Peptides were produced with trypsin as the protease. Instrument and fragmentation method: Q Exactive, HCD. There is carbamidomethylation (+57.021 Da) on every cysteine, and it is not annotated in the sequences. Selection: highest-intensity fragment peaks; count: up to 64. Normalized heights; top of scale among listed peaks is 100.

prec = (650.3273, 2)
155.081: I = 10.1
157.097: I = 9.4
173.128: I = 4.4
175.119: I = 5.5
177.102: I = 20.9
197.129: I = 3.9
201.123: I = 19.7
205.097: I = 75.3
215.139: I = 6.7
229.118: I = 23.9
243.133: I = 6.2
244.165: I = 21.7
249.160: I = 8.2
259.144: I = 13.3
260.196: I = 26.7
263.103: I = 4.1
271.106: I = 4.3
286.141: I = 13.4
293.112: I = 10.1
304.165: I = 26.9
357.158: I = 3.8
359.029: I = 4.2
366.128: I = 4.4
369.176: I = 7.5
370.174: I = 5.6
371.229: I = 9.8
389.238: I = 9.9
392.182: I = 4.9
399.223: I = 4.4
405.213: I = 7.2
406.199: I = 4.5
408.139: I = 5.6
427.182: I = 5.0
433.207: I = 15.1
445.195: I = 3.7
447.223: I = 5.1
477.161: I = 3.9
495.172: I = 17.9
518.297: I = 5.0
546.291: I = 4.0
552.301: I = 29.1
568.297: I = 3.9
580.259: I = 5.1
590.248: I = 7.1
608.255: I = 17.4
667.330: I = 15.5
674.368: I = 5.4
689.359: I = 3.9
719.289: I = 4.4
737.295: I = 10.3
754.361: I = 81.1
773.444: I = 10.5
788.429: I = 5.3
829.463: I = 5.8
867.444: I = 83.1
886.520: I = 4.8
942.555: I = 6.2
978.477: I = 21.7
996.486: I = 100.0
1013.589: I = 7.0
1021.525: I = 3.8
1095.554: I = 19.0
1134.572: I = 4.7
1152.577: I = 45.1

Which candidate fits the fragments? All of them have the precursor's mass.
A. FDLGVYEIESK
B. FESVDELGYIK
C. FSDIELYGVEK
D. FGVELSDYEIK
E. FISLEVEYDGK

Answer: D, FGVELSDYEIK.

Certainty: very strong, 99%
Peaks accounted for:
996.486 y8
867.444 y7
754.361 y6
205.097 b2
1152.577 y10
552.301 y4
304.165 b3
260.196 y2
229.118 VE internal
978.477 y8-H2O
177.102 a2
201.123 LS internal
1095.554 y9
495.172 SDYE internal
667.330 y5
433.207 b4
286.141 GVE internal
293.112 YE internal
389.238 y3
371.229 y3-H2O
157.097 GV internal
405.213 a4
215.139 EL-CO internal
243.133 EL internal
408.139 DYE internal
518.297 a5
1134.572 y10-H2O
406.199 YEI internal
366.128 SDY internal
173.128 LS-CO internal
399.223 GVEL internal
546.291 b5
445.195 ELSD internal